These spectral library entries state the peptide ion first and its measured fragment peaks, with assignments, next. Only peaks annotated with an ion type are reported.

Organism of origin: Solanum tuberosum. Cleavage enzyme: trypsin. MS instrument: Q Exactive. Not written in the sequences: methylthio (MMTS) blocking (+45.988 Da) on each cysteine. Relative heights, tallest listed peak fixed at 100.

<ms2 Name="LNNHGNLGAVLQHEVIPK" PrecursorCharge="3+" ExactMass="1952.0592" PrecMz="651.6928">
<x>1231.661 990.514 891.445 798.917 749.382 722.416 684.858 607.321 479.264 244.164 228.132 147.110 129.101 110.073 102.055</x>
<abundance>11 16 26 20 33 17 12 17 15 100 14 41 77 55 13</abundance>
<annotation>"b12" "b10" "b9" "b15++" "b14++" "y6" "b13++" "b12-H2O++" "internal-HEVI" "y2" "b2" "y1" "y1-H2O" "H immonium" "E immonium"</annotation>
</ms2>
Assignment confidence: 99%

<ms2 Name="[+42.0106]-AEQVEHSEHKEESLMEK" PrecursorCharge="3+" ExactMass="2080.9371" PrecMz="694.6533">
<x>911.918 865.397 856.401 806.866 797.861 742.344 736.346 607.307 565.777 407.195 371.156 276.156 243.099 114.056 110.072 102.056</x>
<abundance>22 30 35 27 19 30 18 17 18 25 36 31 51 65 66 100</abundance>
<annotation>"y15-NH3++" "y7" "y14++" "y13++" "y13-H2O++" "y12++" "y6" "y5" "y9++" "y3" "b3" "y2" "b2" "b1" "H immonium" "E immonium"</annotation>
</ms2>
Assignment confidence: 99%

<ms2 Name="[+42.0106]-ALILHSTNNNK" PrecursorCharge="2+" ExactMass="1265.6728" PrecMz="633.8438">
<x>1006.527 927.464 910.440 814.380 797.356 796.364 677.317 660.299 489.242 464.237 453.307 407.694 340.223 312.229 227.137 129.102 110.073</x>
<abundance>6 27 8 41 12 6 36 9 7 6 9 13 55 19 100 60 39</abundance>
<annotation>"b9" "y8" "y8-NH3" "y7" "y7-NH3" "y7-H2O" "y6" "y6-NH3" "y4" "y8++" "b4" "y7++" "b3" "a3" "b2" "y1-H2O" "H immonium"</annotation>
</ms2>
Assignment confidence: 99%

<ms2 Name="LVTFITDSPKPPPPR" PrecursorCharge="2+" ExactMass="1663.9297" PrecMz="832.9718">
<x>1452.785 1204.669 1091.585 990.538 875.510 788.481 726.896 676.372 563.331 466.278 461.275 443.266 369.222 362.206 314.204 249.122 221.128 201.122 120.082</x>
<abundance>14 27 72 27 57 50 35 14 100 28 21 31 23 18 54 40 23 35 31</abundance>
<annotation>"y13" "y11" "y10" "y9" "y8" "y7" "y13++" "y12++" "y5" "y4" "b4" "b4-H2O" "y3" "internal-TFI" "b3" "internal-TF" "internal-TF-CO" "internal-VT" "F immonium"</annotation>
</ms2>
Assignment confidence: 99%

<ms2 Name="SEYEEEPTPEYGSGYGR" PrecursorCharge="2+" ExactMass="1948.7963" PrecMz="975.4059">
<x>1441.625 1312.582 1294.574 1183.538 1165.524 1086.491 985.438 759.345 638.229 620.217 596.279 551.198 509.187 491.180 452.226 422.156 388.138 380.146 293.115 265.119 259.094 241.083 232.141 227.105 217.083 189.088 175.120 136.077 102.056</x>
<abundance>8 12 5 100 8 7 43 18 6 5 15 7 10 6 6 19 7 15 32 12 16 11 6 7 29 9 8 46 8</abundance>
<annotation>"y13" "y12" "y12-H2O" "y11" "y11-H2O" "y10" "y9" "y7" "b5" "b5-H2O" "y6" "internal-EYEE" "b4" "b4-H2O" "y4" "internal-EYE" "internal-EEE" "b3" "internal-EY" "internal-EY-CO" "internal-EE" "internal-EE-H2O" "y2" "internal-EP" "b2" "a2" "y1" "Y immonium" "E immonium"</annotation>
</ms2>
Assignment confidence: 99%